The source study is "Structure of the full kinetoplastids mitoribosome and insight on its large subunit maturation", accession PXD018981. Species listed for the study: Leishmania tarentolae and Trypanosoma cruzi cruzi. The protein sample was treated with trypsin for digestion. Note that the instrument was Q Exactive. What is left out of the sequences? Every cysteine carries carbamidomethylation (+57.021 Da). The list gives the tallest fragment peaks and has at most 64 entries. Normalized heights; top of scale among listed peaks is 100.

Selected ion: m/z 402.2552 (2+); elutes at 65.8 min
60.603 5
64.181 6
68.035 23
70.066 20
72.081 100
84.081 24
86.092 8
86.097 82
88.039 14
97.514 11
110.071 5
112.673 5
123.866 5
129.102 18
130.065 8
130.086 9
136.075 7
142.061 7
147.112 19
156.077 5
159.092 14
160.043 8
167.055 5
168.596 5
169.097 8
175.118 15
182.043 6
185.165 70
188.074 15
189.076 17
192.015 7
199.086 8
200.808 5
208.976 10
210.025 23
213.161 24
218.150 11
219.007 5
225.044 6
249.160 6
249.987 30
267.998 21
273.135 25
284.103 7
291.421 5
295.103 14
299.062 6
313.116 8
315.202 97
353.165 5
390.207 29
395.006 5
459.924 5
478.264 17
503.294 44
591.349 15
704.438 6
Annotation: 147.112 is y1 +K; 218.150 is y2 +A; 315.202 is y3 +P; 478.264 is y4 +Y; 591.349 is y5 +L; 704.438 is y6 +L; 213.161 is b2 +VL; 129.102 is y1-H2O; 130.086 is y1-NH3; 185.165 is a2; 169.097 is int(PA); 70.066 is immonium P; 72.081 is immonium V; 84.081 is immonium K-NH3; 86.097 is immonium L/I; 136.075 is immonium Y
Peptide: VLLYPAK
Probability correct: 99%
Modifications: none
Elemental formula: C40H66N8O9
Precursor error: +0.7 ppm
Bond coverage: 6 of 6
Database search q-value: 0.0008
Observed mass: 802.496 Da